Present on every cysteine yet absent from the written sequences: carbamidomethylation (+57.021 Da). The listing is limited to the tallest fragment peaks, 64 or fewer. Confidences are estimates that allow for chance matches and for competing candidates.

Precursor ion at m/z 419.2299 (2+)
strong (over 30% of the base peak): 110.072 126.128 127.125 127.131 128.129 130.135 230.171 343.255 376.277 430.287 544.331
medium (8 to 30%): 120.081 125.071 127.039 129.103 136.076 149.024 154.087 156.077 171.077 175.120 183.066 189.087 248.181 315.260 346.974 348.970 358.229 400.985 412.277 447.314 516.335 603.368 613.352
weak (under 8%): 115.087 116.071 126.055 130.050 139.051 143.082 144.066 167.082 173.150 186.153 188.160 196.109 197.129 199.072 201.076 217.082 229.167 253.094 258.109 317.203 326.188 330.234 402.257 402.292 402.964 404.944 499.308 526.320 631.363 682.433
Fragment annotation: nothing assigned
Interpretation: no reliable match

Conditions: Sample from Mus musculus. Experimental condition: strain: C57BL/6J; material: pancreatic islets.